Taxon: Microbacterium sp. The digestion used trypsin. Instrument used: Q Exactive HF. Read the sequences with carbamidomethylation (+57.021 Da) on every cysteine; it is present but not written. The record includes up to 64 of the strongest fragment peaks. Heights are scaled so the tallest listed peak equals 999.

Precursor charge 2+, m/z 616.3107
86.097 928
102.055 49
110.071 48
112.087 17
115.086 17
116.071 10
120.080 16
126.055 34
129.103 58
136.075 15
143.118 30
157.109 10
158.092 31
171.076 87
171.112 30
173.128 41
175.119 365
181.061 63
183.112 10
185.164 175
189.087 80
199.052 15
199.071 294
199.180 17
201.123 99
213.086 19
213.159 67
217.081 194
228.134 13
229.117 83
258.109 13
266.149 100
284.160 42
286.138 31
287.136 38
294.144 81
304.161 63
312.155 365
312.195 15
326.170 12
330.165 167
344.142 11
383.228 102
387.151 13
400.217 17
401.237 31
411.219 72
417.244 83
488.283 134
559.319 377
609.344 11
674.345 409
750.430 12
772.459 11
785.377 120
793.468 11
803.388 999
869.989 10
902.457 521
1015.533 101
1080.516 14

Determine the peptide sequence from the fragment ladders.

Precursor m/z = 616.3107, charge = 2+, neutral mass = 1230.607 Da.

Starting from water plus a proton (19.018), the y series reads from the C-terminus:
y1 175.119: +156.101 = R
y2 304.161: +129.042 = E
y3 417.244: +113.083 = L/I
y4 488.283: +71.039 = A
y5 559.319: +71.036 = A
y6 674.345: +115.026 = D
y7 803.388: +129.043 = E
y8 902.457: +99.069 = V
y9 1015.533: +113.076 = L/I
Beyond the last y ion, up to the whole peptide (MH+): 216.08 = maybe D + T, or E + S; order not shown

We read the b series from the N-terminus, starting from a proton (1.007):
b2 217.081: +216.074 = maybe D + T, or E + S; order not shown
b3 330.165: +113.084 = L/I

These steps get as far as <gap 216.074>LVEDAALER, leaving the gaps open. Read L as L or I.

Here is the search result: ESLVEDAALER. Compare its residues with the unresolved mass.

ES weighs 216.075, for the gap of 216.074.
Its calculated mass is 1230.609 Da, and the precursor gives 1230.607.

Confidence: confident
What each peak is: y1 at 175.119; y2 at 304.161; y3 at 417.244; y4 at 488.283; y5 at 559.319; y6 at 674.345; y7 at 803.388; y8 at 902.457; y9 at 1015.533; b2 at 217.081; b3 at 330.165; y1-H2O at 157.109; y1-NH3 at 158.092; y2-NH3 at 287.136; y3-NH3 at 400.217; y7-H2O at 785.377; b2-H2O at 199.071; b3-H2O at 312.155; b4-H2O at 411.219; a1 at 102.055; a2 at 189.087; internal SL-CO at 173.128; internal SL-H2O at 183.112; internal LV-CO at 185.164; internal SL at 201.123; internal LV at 213.159; internal VE at 229.117; internal DAA at 258.109; internal VED at 344.142; internal EDAA at 387.151; L/I immonium at 86.097; R-NH3 immonium at 112.087